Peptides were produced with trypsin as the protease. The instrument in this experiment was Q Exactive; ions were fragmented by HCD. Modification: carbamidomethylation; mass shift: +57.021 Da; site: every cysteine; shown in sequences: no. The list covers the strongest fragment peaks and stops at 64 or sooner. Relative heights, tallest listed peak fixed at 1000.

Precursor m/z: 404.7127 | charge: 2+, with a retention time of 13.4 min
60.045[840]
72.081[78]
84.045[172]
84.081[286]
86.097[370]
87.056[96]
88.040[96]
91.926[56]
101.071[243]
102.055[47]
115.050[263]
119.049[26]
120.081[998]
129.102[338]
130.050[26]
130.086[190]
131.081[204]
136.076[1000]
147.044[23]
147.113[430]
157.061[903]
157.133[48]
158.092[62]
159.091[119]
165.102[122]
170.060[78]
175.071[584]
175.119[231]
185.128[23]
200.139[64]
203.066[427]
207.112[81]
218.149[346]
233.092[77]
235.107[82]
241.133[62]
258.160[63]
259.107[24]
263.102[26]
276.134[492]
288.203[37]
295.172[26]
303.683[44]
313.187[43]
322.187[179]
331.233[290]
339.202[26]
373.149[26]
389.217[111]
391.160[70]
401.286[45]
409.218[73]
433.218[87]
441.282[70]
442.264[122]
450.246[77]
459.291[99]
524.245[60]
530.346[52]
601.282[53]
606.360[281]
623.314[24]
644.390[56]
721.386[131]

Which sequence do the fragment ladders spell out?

Taking the precursor at m/z 404.7127 with its charge of 2+, we get a neutral mass of 807.411 Da.

y ladder (C-terminus first), start = water + proton (19.018):
y1 147.113: +128.095 = K
y2 218.149: +71.036 = A
y3 331.233: +113.084 = L/I
y4 459.291: +128.058 = Q
y5 606.360: +147.069 = F
y6 721.386: +115.026 = D
Beyond the last y ion, up to the whole peptide (MH+): 87.03 = S

matched_peptide = SDFQLAK; calculated_mass = 807.413 Da. Caveat: nothing in these steps tells L from I.

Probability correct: 0.99
Peak annotations: 60.045: a1 | 84.045: immonium Q-NH3 | 84.081: immonium K-NH3 | 86.097: immonium L/I | 88.040: immonium D | 101.071: immonium Q | 120.081: immonium F | 129.102: y1-H2O | 130.086: y1-NH3 | 147.113: y1 | 157.133: int. LA-CO | 175.071: a2 | 185.128: int. LA | 200.139: y2-H2O | 203.066: b2 | 218.149: y2 | 235.107: int. DF-CO | 263.102: int. DF | 276.134: int. FQ | 295.172: y5-NH3^2 | 303.683: y5^2 | 313.187: int. QLA | 331.233: y3 | 389.217: int. FQL | 391.160: int. DFQ | 441.282: y4-H2O | 442.264: y4-NH3 | 459.291: y4 | 606.360: y5 | 721.386: y6